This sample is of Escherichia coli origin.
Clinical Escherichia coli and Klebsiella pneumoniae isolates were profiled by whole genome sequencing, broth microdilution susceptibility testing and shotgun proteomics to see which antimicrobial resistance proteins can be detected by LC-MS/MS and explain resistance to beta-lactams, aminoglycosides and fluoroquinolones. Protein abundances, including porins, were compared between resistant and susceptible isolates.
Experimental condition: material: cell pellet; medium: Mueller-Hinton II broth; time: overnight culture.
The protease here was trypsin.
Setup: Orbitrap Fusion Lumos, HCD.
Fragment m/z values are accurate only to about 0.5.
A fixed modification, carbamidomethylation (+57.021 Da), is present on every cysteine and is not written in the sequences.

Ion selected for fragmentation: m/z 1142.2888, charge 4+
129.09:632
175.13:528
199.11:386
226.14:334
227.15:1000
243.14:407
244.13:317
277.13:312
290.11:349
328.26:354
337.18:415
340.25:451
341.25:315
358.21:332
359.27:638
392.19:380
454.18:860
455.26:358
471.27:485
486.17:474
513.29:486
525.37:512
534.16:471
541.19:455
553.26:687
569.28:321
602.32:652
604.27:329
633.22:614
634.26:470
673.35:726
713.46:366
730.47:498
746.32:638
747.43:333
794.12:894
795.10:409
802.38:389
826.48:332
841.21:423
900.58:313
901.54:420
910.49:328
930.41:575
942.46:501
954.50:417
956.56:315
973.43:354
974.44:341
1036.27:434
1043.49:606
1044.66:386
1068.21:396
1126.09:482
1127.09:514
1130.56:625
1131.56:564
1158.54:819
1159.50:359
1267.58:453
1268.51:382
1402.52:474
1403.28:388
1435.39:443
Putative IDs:
1. AAM(ox)EDVLKVQDQNQIPELNVYQCGTYQM(ox)HSLQEAQDIAR	high
Formula: C192H305N55O68S3
Monoisotopic mass: 4565.1261 Da
Precursor error: -0.0 ppm
Bond coverage: 14 of 38
Source protein: S-ribosylhomocysteine lyase (luxS, Q8X902)
Species: Escherichia coli
Residues whose order the peaks leave open: A1-M3, E4-D5, K8-V9, Q10-M28, Q35-D36, I37-A38
Assignments: 175.13 y1 +R, 359.27 y3 +IA, 602.32 y5 +QD, 673.35 y6 +A, 802.38 y7 +E, 930.41 y8 +Q, 1043.49 y9 +L, 1130.56 y10 +S, 1267.58 y11 +H, 290.11 b3 +AAM(ox), 534.16 b5 +ED, 633.22 b6 +V, 746.32 b7 +L, 973.43 b9 +KV, 747.43 b7 13C, 1044.66 y9 13C, 1131.56 y10 13C, 1268.51 y11 13C